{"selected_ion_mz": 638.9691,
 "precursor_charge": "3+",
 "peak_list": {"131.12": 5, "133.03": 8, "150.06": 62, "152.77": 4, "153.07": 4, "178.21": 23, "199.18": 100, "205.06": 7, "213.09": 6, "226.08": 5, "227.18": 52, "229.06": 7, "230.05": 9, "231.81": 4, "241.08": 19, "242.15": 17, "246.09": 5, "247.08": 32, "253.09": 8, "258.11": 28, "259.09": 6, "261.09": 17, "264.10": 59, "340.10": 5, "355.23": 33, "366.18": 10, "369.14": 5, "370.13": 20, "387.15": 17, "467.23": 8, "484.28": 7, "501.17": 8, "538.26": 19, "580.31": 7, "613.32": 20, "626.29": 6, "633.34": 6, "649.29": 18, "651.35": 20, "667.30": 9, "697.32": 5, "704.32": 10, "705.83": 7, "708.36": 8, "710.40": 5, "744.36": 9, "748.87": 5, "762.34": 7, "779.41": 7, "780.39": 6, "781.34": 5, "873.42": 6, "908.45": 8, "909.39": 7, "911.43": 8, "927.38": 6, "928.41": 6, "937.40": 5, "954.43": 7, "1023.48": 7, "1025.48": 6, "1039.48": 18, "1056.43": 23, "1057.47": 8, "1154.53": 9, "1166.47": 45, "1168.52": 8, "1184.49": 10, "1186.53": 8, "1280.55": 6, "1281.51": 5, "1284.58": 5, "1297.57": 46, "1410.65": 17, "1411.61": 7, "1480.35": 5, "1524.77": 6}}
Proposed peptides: {"LLQEEMEATLHDIQNM": 0.99}
Modified residues: none
Calculated mass: 1913.8863 Da
Error: -0.4 ppm
Explained intensity: 50%
Stretches of unproven order: A8-D12, I13-Q14
Fragment ions: 150.06 y1, 199.18 a2, 227.18 b2, 242.15 LQ internal, 246.09 y2-H2O, 247.08 y2-NH3, 253.09 HD internal, 258.11 QE internal, 261.09 EM internal, 264.10 y2, 355.23 b3, 366.18 LHD internal, 387.15 QEE internal, 484.28 b4, 613.32 b5, 697.32 b12-NH3 2+, 705.83 b12 2+, 744.36 b6, 873.42 b7, 954.43 y8-NH3, 1025.48 y9-NH3, 1154.53 y10-NH3, 1284.58 y11-H2O, 1410.65 b12

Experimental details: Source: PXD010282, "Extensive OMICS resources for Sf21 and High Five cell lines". The study covers Spodoptera frugiperda and Trichoplusia ni. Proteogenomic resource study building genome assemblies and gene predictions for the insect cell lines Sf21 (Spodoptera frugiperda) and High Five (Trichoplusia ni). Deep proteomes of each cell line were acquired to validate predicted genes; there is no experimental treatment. Cleavage enzyme: trypsin. The peak lists were processed by MaxQuant, which moves fragments of known charge to their 1+ m/z.